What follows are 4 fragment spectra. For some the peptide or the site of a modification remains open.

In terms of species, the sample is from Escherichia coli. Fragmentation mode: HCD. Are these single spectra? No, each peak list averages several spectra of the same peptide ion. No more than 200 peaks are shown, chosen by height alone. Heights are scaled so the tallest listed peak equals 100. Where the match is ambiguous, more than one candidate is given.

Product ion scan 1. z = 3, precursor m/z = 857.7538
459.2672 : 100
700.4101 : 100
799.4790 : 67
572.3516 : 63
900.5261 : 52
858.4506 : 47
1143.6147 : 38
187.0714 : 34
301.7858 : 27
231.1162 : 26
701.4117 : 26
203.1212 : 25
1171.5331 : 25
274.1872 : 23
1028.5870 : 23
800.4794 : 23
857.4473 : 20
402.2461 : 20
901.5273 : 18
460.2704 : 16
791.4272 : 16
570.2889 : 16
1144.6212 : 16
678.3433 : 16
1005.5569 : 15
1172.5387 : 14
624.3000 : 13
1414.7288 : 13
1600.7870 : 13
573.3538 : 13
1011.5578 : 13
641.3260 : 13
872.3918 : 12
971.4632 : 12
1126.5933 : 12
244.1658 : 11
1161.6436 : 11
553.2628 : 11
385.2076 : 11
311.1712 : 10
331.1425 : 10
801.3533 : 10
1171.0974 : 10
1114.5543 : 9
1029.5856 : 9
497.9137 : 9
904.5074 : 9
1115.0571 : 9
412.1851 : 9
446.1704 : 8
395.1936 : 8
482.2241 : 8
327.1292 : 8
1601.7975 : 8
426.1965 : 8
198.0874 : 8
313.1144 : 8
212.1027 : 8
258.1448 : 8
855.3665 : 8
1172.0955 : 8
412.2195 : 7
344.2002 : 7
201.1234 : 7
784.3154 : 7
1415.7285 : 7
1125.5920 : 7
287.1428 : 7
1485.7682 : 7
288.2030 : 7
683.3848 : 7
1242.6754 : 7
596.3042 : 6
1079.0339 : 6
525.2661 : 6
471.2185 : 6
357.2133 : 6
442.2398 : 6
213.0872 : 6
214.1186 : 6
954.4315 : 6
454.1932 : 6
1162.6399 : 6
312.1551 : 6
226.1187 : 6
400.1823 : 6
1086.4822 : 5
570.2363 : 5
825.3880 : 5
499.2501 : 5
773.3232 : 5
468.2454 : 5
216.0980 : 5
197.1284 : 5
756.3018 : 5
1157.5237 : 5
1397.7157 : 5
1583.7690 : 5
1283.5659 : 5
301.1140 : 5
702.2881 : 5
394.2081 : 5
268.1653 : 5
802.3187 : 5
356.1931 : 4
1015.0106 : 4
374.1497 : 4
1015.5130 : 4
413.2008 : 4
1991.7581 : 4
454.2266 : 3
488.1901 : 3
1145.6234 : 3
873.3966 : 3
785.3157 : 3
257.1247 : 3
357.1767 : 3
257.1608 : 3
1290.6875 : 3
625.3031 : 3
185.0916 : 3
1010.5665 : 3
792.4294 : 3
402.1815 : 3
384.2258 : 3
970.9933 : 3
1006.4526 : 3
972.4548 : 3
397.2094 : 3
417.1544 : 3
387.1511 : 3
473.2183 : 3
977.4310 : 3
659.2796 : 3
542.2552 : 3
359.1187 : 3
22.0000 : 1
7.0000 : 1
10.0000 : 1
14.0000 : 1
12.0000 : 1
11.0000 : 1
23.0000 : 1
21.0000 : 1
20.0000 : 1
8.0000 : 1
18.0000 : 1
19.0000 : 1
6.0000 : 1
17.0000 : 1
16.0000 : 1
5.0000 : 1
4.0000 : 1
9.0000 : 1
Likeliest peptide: GEVVNAAC(+57.02)AVDAGS(+27.99)VDQTVQLGQVR
ID confidence: 0.99
Modified residues: carbamidomethylation on C8 and formylation on S14 | Formula: C105H175N33O40S | Monoisotopic mass: 2570.2395 Da | Order taken from the database: G1-E2, G13-S14, V24-R25
Peaks accounted for: 459.2672 -> y4, 700.4101 -> y6, 799.4790 -> y7, 572.3516 -> y5, 900.5261 -> y8, 1143.6147 -> y10, 187.0714 -> b2, 701.4117 -> y6 M+1, 274.1872 -> y2, 1028.5870 -> y9, 800.4794 -> y7 M+1, 402.2461 -> y3, 901.5273 -> y8 M+1, 460.2704 -> y4 M+1, 570.2889 -> b6, 1144.6212 -> y10 M+1, 624.3000 -> b7-NH3, 1414.7288 -> y13, 1600.7870 -> y15, 573.3538 -> y5 M+1, 1011.5578 -> y9-NH3, 641.3260 -> b7, 872.3918 -> b9, 971.4632 -> b10, 1126.5933 -> y10-NH3, 553.2628 -> b6-NH3, 385.2076 -> b4, 331.1425 -> int(C(+57.02)AV), 801.3533 -> b8, 1029.5856 -> y9 M+1, 446.1704 -> int(C(+57.02)AVD), 482.2241 -> b5-NH3, 1601.7975 -> y15 M+1, 258.1448 -> a3, 855.3665 -> b9-NH3, 201.1234 -> int(TV), 1415.7285 -> y13 M+1, 1125.5920 -> y10-H2O, 1485.7682 -> y14, 683.3848 -> y6-NH3, 1242.6754 -> y11, 357.2133 -> a4, 442.2398 -> y4-NH3, 214.1186 -> int(VN), 954.4315 -> b10-NH3, 1086.4822 -> b11, 499.2501 -> b5, 1157.5237 -> b12, 1397.7157 -> y13-NH3, 1583.7690 -> y15-NH3, 356.1931 -> int(VNAA), 374.1497 -> int(AAC(+57.02)A), 1145.6234 -> y10 M+2, 873.3966 -> b9 M+1, 257.1247 -> int(NAA), 357.1767 -> int(AVDA), 257.1608 -> y2-NH3, 625.3031 -> b7-NH3 M+1, 1010.5665 -> y9-H2O, 402.1815 -> int(AC(+57.02)AV), 384.2258 -> int(VVNA), 972.4548 -> b10 M+1, 417.1544 -> int(NAAC(+57.02)), 387.1511 -> int(GS(+27.99)VD), 359.1187 -> int(DAGS(+27.99))

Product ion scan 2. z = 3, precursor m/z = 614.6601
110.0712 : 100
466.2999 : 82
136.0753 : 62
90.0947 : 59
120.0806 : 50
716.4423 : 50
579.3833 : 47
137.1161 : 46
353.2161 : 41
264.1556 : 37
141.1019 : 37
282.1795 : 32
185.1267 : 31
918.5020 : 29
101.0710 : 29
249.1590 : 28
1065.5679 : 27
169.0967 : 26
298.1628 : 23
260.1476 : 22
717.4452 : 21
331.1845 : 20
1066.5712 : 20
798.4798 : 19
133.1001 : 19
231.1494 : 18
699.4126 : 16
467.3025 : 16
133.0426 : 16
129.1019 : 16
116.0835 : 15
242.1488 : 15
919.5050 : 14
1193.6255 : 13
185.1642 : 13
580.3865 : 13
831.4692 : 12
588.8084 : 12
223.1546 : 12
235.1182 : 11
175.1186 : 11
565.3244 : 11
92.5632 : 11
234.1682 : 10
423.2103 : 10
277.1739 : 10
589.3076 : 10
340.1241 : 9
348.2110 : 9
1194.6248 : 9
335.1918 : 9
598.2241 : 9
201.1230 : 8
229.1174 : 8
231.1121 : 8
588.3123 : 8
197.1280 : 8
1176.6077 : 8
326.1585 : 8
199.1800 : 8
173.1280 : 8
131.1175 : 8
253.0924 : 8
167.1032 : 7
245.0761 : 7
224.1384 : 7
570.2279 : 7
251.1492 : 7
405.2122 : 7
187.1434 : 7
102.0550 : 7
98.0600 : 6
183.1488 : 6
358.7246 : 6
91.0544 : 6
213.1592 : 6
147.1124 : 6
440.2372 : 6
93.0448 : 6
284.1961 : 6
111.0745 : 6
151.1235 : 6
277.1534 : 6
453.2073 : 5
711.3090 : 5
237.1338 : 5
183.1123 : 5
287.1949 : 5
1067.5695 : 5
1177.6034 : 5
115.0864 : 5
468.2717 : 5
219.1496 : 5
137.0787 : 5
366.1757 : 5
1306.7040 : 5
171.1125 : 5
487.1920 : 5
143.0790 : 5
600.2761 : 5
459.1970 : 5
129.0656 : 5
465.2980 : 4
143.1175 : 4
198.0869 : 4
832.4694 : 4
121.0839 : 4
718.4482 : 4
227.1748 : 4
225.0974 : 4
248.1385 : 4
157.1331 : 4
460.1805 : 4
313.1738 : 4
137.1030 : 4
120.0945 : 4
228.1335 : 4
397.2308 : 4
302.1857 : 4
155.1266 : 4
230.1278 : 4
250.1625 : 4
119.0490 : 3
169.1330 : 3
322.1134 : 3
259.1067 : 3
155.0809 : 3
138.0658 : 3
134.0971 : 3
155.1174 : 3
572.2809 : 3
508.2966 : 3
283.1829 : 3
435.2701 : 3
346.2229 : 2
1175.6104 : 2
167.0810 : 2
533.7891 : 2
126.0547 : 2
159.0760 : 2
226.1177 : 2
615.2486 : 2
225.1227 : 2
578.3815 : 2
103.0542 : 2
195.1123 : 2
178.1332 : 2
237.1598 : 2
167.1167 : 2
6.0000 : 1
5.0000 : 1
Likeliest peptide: APK(+43.01)YIQFSDHIIAPR(+43.01)
ID confidence: 0.60
Peaks accounted for: 110.0712 -> H immonium, 136.0753 -> Y immonium, 120.0806 -> F immonium, 141.1019 -> a2, 101.0710 -> Q immonium, 169.0967 -> b2, 298.1628 -> y2-NH3, 111.0745 -> H immonium M+1, 137.0787 -> Y immonium M+1, 121.0839 -> F immonium M+1

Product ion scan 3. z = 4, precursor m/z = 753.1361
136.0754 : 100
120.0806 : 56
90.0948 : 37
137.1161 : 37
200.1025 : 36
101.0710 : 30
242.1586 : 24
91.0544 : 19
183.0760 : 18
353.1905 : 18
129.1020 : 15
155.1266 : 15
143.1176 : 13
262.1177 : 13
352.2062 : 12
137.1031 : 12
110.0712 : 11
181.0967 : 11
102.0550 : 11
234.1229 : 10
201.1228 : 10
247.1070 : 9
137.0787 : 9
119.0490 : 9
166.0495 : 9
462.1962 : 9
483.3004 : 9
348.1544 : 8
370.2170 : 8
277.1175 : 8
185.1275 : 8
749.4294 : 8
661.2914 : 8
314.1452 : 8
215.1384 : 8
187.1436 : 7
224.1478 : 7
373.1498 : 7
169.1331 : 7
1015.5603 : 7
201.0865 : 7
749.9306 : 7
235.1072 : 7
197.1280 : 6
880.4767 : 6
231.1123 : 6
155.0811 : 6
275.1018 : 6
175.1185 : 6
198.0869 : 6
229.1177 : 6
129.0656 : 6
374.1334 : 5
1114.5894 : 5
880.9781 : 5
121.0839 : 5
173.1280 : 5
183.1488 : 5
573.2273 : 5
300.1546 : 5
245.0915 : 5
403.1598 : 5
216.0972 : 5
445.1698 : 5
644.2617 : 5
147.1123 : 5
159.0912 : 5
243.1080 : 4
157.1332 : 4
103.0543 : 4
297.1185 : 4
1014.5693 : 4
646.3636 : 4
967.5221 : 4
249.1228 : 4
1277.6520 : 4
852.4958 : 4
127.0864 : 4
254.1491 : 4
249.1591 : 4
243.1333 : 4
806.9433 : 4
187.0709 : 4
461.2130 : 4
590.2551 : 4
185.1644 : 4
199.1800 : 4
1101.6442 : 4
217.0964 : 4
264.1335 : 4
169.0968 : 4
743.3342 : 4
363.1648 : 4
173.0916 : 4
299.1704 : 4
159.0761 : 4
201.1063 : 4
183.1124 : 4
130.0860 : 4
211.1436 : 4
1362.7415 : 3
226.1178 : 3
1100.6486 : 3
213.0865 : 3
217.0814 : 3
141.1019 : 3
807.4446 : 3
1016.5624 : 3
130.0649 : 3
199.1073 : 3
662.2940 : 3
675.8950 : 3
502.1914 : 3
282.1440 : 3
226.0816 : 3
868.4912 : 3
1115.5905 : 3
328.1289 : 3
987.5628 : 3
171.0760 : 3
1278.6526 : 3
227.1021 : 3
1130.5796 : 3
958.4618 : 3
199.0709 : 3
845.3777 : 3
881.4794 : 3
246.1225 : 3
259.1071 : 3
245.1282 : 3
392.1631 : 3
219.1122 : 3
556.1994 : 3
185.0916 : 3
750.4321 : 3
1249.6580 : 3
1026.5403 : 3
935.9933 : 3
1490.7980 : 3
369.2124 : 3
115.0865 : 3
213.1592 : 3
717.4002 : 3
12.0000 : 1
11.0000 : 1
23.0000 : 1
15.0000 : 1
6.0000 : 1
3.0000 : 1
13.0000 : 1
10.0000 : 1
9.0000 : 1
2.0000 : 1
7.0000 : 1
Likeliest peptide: AQNFEAVAQYQFDFGLR(+10.01)PSLAYLQSK(+8.01)
ID confidence: 0.99
Modified residues: a heavy SILAC label on R17 and a heavy SILAC label on K26 | Formula: C126[13C]12H203N29[15N]6O40 | Monoisotopic mass: 3008.5151 Da | Order taken from the database: A1-Q2, V7-Q11, G15-R17, P18-L20
Peaks accounted for: 136.0754 -> Y immonium, 120.0806 -> F immonium, 137.1161 -> y1-H2O, 200.1025 -> b2, 101.0710 -> Q immonium, 242.1586 -> y2, 183.0760 -> b2-NH3, 353.1905 -> y3-NH3, 155.1266 -> y1, 262.1177 -> int(NF), 352.2062 -> y3-H2O, 102.0550 -> E immonium, 234.1229 -> int(NF-CO), 201.1228 -> int(SL), 137.0787 -> Y immonium M+1, 462.1962 -> int(NFEA), 483.3004 -> y4, 348.1544 -> int(FEA), 370.2170 -> y3, 277.1175 -> int(FE), 185.1275 -> int(LA), 749.4294 -> y13++, 661.2914 -> b6, 314.1452 -> b3, 224.1478 -> y2-H2O, 201.0865 -> int(EA), 749.9306 -> y13++ M+1, 235.1072 -> int(AY), 880.4767 -> y15++, 198.0869 -> int(QS-H2O), 880.9781 -> y15++ M+1, 121.0839 -> F immonium M+1, 173.1280 -> int(SL-CO), 573.2273 -> b5-NH3, 300.1546 -> int(EAV), 216.0972 -> int(QS), 644.2617 -> b6-NH3, 243.1080 -> int(QN), 157.1332 -> int(LA-CO), 297.1185 -> b3-NH3, 1014.5693 -> y9, 646.3636 -> y5, 249.1228 -> int(FE-CO), 806.9433 -> y14++, 461.2130 -> b4, 590.2551 -> b5, 743.3342 -> b7-NH3, 363.1648 -> int(AQY), 173.0916 -> int(EA-CO), 299.1704 -> int(VAQ), 201.1063 -> b2 M+1, 183.1124 -> int(SL-H2O), 807.4446 -> y14++ M+1, 662.2940 -> b6 M+1, 675.8950 -> y12++, 282.1440 -> int(EAV-H2O), 881.4794 -> y15++ M+2, 259.1071 -> int(FE-H2O), 185.0916 -> int(PS), 750.4321 -> y13++ M+2, 935.9933 -> y16-NH3++, 369.2124 -> int(PSLA), 717.4002 -> y6

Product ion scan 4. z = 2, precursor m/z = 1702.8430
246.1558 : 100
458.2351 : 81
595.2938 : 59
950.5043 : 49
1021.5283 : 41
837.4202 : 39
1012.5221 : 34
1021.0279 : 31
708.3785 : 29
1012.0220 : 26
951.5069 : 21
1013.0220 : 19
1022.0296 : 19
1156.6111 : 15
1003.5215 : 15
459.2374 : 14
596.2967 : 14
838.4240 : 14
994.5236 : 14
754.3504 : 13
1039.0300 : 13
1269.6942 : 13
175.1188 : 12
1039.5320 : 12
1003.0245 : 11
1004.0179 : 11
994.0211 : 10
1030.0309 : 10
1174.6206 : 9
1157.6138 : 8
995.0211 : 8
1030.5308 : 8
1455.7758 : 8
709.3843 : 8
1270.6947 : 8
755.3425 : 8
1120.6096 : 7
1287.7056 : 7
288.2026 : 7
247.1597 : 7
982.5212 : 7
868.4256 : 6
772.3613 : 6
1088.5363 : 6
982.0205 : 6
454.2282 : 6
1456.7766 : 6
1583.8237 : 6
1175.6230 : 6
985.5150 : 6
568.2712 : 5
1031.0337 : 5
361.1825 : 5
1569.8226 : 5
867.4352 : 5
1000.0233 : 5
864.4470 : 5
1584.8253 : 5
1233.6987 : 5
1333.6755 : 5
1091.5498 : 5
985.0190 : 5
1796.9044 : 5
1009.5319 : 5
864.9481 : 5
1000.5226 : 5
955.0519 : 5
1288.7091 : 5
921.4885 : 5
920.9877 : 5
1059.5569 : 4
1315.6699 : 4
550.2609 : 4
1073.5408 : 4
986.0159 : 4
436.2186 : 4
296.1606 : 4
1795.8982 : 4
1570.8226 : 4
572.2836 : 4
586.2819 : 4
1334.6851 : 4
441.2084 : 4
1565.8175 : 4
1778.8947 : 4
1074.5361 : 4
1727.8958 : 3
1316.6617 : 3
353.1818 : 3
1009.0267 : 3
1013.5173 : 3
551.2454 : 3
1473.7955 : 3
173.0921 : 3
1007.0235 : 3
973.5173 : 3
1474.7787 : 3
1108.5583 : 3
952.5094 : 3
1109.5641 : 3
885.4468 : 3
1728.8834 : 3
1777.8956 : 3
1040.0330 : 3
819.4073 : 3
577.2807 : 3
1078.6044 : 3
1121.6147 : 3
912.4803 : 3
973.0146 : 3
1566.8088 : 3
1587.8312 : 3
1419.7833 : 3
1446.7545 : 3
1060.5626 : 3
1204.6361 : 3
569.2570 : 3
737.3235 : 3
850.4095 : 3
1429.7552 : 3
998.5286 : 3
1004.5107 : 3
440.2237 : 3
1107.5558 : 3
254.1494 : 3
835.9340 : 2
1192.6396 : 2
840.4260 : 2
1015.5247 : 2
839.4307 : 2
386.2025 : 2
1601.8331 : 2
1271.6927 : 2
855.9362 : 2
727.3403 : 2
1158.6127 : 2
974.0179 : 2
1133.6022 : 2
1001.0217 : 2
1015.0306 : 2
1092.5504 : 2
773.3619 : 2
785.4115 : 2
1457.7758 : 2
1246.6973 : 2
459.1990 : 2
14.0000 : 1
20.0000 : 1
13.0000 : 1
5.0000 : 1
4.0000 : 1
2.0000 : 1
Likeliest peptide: TAEEAIFAAHLAHEALGT(+79.97)NWLKLEIHPDAR
ID confidence: 0.70
Next best: T(+79.97)AEEAIFAAHLAHEALGTNWLKLEIHPDAR (0.20)
Peaks accounted for (first sequence): 246.1558 -> y2, 458.2351 -> y4, 595.2938 -> y5, 950.5043 -> y8, 837.4202 -> y7, 708.3785 -> y6, 951.5069 -> y8 M+1, 459.2374 -> y4 M+1, 596.2967 -> y5 M+1, 838.4240 -> y7 M+1, 175.1188 -> y1, 709.3843 -> y6 M+1, 247.1597 -> y2 M+1, 361.1825 -> y3, 441.2084 -> y4-NH3, 1473.7955 -> y12-H2O, 173.0921 -> b2, 973.5173 -> y17-H3PO4++ M+1, 1474.7787 -> y12-NH3, 952.5094 -> y8 M+2, 819.4073 -> y7-H2O, 577.2807 -> y5-H2O, 1078.6044 -> y9, 973.0146 -> y17-H3PO4++, 440.2237 -> y4-H2O, 840.4260 -> y7 M+3, 839.4307 -> y7 M+2, 974.0179 -> y17-H3PO4++ M+2, 1133.6022 -> y20-H3PO4++